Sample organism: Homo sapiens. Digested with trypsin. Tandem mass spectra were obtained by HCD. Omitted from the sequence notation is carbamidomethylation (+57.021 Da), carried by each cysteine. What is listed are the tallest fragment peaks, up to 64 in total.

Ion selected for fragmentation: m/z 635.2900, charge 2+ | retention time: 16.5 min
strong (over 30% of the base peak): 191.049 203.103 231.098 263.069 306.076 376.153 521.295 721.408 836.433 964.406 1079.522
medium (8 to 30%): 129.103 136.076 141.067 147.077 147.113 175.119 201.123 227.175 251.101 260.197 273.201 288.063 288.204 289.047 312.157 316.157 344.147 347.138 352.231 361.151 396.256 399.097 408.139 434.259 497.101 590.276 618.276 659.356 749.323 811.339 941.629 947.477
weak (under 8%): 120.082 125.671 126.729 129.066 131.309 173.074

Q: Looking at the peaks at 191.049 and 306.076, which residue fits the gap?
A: A gap of 115.027 fits aspartate (D), residue mass 115.027.

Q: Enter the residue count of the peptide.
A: It contains 11 residues.

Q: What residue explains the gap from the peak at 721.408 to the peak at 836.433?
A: The interval measures 115.025 and matches aspartate (D), residue mass 115.027.

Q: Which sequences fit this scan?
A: (carb)-M(ox)DQDSLSSSLK
Match confidence: confident

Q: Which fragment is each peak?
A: 147.113 (y1), 260.197 (y2), 434.259 (y4), 521.295 (y5), 721.408 (y7), 836.433 (y8), 1079.522 (y10), 191.049 (b1), 306.076 (b2), 129.103 (y1-H2O), 947.477 (y9-NH3), 288.063 (b2-H2O), 201.123 (internal-SL)

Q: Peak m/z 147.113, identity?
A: m/z 147.113: y1, the last residue (K), charge 1+.

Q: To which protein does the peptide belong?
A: Squalene synthase (FDFT1, P37268), residues 31 to 41.

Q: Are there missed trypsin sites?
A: No missed cleavages.

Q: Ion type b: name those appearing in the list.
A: b1 and b2.